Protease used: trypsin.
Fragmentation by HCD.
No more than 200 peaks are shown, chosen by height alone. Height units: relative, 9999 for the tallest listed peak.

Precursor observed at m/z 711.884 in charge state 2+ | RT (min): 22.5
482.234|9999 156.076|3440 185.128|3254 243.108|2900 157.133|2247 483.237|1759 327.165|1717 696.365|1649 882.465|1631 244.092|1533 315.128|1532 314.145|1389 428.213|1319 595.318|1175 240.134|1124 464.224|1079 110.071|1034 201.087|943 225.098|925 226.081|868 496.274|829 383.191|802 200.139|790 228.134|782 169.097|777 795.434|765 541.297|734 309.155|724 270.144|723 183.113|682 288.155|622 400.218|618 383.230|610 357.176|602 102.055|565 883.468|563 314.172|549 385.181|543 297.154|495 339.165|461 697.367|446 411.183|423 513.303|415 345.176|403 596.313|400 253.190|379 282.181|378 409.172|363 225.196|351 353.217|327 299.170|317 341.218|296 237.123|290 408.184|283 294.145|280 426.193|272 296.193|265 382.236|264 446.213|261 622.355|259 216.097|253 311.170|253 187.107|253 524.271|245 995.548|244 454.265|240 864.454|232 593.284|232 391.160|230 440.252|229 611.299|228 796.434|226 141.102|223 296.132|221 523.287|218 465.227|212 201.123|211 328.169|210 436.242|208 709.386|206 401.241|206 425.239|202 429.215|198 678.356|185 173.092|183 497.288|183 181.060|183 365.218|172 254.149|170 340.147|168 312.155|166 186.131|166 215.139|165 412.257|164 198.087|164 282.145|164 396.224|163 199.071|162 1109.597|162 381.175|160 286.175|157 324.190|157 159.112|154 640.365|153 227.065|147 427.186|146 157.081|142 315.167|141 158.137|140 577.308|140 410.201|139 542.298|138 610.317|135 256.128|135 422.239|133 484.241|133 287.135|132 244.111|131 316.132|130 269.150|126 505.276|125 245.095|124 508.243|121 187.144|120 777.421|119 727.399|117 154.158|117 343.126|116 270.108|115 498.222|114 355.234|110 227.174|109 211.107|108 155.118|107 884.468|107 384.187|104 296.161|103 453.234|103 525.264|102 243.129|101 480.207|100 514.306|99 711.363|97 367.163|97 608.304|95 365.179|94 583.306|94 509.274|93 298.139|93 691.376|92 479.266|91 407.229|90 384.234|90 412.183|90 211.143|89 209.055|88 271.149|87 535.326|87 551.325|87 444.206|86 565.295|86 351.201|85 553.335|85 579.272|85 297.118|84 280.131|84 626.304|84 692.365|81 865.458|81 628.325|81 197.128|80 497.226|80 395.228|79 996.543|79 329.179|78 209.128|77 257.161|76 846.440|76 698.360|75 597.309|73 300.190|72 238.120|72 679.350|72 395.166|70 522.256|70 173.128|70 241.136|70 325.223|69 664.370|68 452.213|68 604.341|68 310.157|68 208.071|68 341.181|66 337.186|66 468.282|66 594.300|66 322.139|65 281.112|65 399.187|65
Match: LAENLSVTLPAASH
Confidence in the match: 0.99
Not ruled out: none found
Elemental formula: C62H103N17O21
Theoretical neutral mass: 1421.7514 Da
Cleavages seen: 12 of 13
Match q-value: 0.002
Termini: one end was not made by the enzyme
Residues whose order the peaks leave open: L1-A2
Peak assignments:
102.06,Imm-E
110.07,Imm-H
141.10,internal PA-CO
156.08,y1
157.08,y1 M+1
157.13,a2
158.14,a2 M+1
159.11,internal SV-CO
169.10,internal PA
173.09,internal AE-CO
173.13,internal LS-CO
183.11,internal LS-H2O
185.13,b2
186.13,b2 M+1
187.11,internal SV
187.14,internal TL-CO
197.13,internal TL-H2O
200.14,internal NL-CO
201.09,internal AE
201.12,internal LS
211.14,internal LP
215.14,internal TL
216.10,internal EN-CO
225.10,y2-H2O
226.08,internal EN-H2O
228.13,internal NL
240.13,internal PAA
241.14,internal PAA M+1
243.11,y2
244.09,internal EN
244.11,y2 M+1
245.10,internal EN M+1
270.14,internal SVT-H2O
271.15,internal SVT-H2O M+1
282.18,internal LPA
286.18,a3
288.16,internal SVT
296.13,y3-H2O
296.16,b3-H2O
297.12,internal AEN-H2O
297.15,internal NLS-H2O
300.19,internal LSV
314.15,y3
314.17,b3
315.13,internal AEN
315.17,internal NLS
316.13,internal AEN M+1
327.17,internal PAAS
328.17,internal PAAS M+1
339.17,internal ENL-H2O
353.22,internal LPAA
357.18,internal ENL
383.23,internal TLPA
384.23,internal TLPA M+1
385.18,y4
400.22,a4
401.24,internal LSVT
410.20,b4-H2O
411.18,b4-NH3
412.18,b4-NH3 M+1
428.21,b4
429.22,b4 M+1
444.21,internal ENLS
464.22,y5-H2O
465.23,y5-H2O M+1
482.23,y5
483.24,y5 M+1
484.24,y5 M+2
513.30,a5
514.31,a5 M+1
523.29,b5-H2O
524.27,b5-NH3
541.30,b5
542.30,b5 M+1
577.31,y6-H2O
595.32,y6
610.32,b6-H2O
611.30,b6-NH3
628.33,b6
678.36,y7-H2O
696.37,y7
697.37,y7 M+1
709.39,b7-H2O
727.40,b7
777.42,y8-H2O
795.43,y8
796.43,y8 M+1
864.45,y9-H2O
865.46,y9-H2O M+1
882.47,y9
883.47,y9 M+1
884.47,y9 M+2
995.55,y10
996.54,y10 M+1
1109.60,y11